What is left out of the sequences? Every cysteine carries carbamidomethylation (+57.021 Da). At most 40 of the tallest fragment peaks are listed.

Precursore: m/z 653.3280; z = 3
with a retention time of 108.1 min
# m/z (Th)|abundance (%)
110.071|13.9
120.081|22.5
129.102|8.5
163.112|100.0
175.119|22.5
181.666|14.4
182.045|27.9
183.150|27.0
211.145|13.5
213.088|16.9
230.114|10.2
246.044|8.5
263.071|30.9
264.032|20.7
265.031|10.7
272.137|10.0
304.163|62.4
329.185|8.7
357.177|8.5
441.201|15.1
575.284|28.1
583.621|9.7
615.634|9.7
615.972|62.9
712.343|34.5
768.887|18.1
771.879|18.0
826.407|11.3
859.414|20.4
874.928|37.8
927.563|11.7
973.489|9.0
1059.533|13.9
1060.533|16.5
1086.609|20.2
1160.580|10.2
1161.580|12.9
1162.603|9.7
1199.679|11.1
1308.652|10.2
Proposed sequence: LPPDLDFTSLFHGVDER
Confidence: 99%
PTMs: none | Precursor mass error: +2.1 ppm | Backbone bonds with an ion: 9 of 16 | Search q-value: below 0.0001 | From protein: Conserved protein (dapE2, L7N684) | Protein's organism: Mycobacterium tuberculosis | Neutral mass: 1956.962 Da | Order not shown by the fragments: P3-F7, S9-L10, G13-D15
Annotation: y1 (175.119), y2 (304.163), y5 (575.284), y6 (712.343), y7 (859.414), y9 (1059.533), y10 (1160.580), y16+++ (615.634), b2 (211.145), a2 (183.150), PDLD internal (441.201), H immonium (110.071), F immonium (120.081), y9 M+1 (1060.533), y10 M+1 (1161.580)

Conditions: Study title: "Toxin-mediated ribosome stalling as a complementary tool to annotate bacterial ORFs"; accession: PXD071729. Organism(s): Mycobacterium tuberculosis H37Rv. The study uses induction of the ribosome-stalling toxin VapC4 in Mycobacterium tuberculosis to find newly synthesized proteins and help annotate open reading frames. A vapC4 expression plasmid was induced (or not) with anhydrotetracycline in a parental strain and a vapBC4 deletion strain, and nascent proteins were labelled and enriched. Digested with trypsin. Run on Orbitrap Eclipse.